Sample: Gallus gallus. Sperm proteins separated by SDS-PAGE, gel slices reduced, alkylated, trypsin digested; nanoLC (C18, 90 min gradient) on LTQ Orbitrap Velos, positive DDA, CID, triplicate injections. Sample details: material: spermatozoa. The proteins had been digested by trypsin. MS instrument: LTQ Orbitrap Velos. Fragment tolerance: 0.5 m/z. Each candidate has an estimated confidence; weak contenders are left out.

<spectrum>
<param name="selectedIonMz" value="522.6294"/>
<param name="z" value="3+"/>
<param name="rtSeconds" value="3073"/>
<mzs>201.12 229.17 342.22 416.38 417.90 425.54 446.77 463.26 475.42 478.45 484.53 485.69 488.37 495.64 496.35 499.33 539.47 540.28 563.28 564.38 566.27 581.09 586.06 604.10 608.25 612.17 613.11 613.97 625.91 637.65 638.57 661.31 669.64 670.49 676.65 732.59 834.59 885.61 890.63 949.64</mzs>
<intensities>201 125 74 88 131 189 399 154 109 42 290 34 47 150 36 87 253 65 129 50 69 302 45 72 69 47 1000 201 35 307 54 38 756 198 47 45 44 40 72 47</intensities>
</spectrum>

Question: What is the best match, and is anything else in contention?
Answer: DLLFKDSAIM[Oxidation]LKR
Probability correct: 99%

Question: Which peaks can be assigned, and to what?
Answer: 201.12 is a2, 229.17 is b2, 342.22 is b3, 416.38 is y3, 417.90 is y7^2+, 446.77 is y11^3+, 475.42 is y8^2+, 484.53 is y12^3+, 539.47 is y9^2+, 563.28 is y4, 564.38 is y4 13C, 613.11 is y10^2+, 669.64 is y11^2+, 834.59 is y7, 890.63 is b8, 949.64 is y8

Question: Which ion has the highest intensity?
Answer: The signal at m/z 613.11 is annotated y10^2+: the last 10 residues (FKDSAIMLKR), charge 2+.